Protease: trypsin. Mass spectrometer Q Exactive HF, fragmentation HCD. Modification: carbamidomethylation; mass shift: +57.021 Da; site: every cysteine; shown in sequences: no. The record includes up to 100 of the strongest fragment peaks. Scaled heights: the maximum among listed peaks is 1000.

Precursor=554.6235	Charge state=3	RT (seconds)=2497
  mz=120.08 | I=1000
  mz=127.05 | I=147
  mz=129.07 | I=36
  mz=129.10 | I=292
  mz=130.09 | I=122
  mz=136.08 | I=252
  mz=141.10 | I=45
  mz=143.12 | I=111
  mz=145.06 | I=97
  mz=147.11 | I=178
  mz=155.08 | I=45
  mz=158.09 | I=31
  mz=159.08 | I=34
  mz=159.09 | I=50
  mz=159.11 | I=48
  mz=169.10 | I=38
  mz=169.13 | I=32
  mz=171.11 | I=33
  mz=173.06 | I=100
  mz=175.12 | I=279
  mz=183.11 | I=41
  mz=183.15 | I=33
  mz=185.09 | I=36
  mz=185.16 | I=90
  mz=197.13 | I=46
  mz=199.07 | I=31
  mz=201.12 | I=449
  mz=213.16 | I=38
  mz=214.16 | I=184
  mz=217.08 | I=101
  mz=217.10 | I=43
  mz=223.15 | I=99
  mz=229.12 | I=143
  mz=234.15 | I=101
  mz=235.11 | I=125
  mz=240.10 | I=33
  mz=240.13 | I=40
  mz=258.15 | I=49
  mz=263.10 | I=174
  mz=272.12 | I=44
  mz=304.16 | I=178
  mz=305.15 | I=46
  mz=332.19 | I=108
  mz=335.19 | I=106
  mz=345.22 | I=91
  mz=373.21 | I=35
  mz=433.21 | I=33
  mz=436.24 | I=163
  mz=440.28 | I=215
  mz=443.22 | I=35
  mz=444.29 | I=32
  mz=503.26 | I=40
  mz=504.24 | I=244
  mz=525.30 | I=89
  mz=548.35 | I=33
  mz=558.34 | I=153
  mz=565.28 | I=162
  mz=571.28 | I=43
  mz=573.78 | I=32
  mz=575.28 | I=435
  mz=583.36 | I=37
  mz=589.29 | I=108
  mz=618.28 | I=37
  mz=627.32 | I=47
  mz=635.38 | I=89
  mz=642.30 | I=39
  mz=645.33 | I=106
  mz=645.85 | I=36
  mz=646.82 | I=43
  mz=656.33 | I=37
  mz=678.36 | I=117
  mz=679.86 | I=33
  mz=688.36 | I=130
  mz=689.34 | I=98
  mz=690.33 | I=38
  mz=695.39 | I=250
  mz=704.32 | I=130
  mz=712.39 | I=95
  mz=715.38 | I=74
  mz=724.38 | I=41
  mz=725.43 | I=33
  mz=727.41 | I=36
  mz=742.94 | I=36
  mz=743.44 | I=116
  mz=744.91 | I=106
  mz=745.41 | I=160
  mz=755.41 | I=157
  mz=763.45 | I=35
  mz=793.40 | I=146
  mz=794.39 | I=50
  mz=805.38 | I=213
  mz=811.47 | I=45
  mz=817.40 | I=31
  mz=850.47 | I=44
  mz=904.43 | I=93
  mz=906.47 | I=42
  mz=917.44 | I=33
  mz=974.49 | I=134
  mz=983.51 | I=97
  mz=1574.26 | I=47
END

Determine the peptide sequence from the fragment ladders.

The precursor ion at m/z 554.6235 carries charge 3+, so its neutral mass is 1660.849 Da.

y-ion series, C-terminus onward, starting at 19.018 (water plus a proton):
y1 175.12: +156.10 = R
y2 304.16: +129.04 = E
y3 433.21: +129.05 = E
y4 504.24: +71.03 = A
y5 575.28: +71.04 = A
y6 688.36: +113.08 = L/I
y7 817.40: +129.04 = E
y8 904.43: +87.03 = S
Last y ion to whole peptide (MH+): 757.43 = a stretch of undetermined residues

b series, read from the N-terminus, starting from a proton (1.007):
b(n) 645.33: +644.32 = a stretch of undetermined residues
b(n) 974.49: +329.16 = a stretch of undetermined residues

From b 645.33, y 904.43 and the neutral mass: 113.10 = L/I

Together the steps give <gap 644.32>LSELAAEER, with each open stretch written as its mass. Any L could be I.

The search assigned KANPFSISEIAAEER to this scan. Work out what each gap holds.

- KANPFS: calculated 644.328, observed 644.32
Peptide mass: 1660.842 Da (calculated).

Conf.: firm
Marked peaks:
  175.12 y1
  304.16 y2
  433.21 y3
  504.24 y4
  575.28 y5
  688.36 y6
  817.40 y7
  904.43 y8
  645.33 b6
  974.49 b9
  679.86 b13++
  158.09 y1-NH3
  183.11 b2-NH3
  627.32 b6-H2O
  120.08 immonium F
Likely co-fragmented peptide: GDVVRVEIDLETTSK [z=3] - y1 147.11, b2 173.06, y2 234.15, b3 272.12, y3 335.19, y4 436.24, y5 565.28, y6 678.36, b7 755.41, b9 983.51